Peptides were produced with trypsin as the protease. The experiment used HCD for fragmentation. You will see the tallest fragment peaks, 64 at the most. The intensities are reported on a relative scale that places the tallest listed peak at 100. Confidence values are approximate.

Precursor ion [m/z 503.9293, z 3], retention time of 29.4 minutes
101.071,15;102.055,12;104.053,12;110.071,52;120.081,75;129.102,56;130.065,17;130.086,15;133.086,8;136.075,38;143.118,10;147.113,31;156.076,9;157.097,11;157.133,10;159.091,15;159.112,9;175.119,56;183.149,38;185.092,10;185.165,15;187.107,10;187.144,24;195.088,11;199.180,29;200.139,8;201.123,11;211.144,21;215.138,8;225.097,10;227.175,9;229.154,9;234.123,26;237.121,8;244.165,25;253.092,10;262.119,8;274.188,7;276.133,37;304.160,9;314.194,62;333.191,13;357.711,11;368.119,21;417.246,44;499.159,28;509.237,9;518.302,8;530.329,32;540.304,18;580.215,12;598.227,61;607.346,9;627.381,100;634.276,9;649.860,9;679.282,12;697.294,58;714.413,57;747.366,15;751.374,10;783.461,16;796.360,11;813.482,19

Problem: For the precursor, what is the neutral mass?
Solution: Neutral mass = 3 × (m/z − 1.00728) = 1508.766 Da.

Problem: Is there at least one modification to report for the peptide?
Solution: Yes, it has deamidation on N1.

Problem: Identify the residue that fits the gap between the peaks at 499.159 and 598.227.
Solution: The interval measures 99.068 and matches valine (V), residue mass 99.068.

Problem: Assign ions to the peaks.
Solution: 175.12 -> y1; 304.16 -> y2; 417.25 -> y3; 530.33 -> y4; 627.38 -> y5; 314.19 -> y5++; 714.41 -> y6; 357.71 -> y6++; 813.48 -> y7; 253.09 -> b2; 368.12 -> b3; 499.16 -> b4; 598.23 -> b5; 697.29 -> b6; 796.36 -> b7; 580.22 -> b5-H2O; 679.28 -> b6-H2O; 225.10 -> a2; 157.10 -> int(SP-CO); 159.11 -> int(VS-CO); 183.15 -> int(PI-CO); 185.09 -> int(SP); 187.11 -> int(VS); 199.18 -> int(IL-CO); 211.14 -> int(PI); 227.18 -> int(IL); 102.06 -> imm. E; 104.05 -> imm. M; 110.07 -> imm. H

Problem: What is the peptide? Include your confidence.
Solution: N[Deamidated]HDMVVVSPILER
Match confidence: confident
Competing matches: n/a

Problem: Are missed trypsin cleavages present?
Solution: None.

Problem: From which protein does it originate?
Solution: Beta-ureidopropionase (UPB1, Q9UBR1), residues 157 to 169.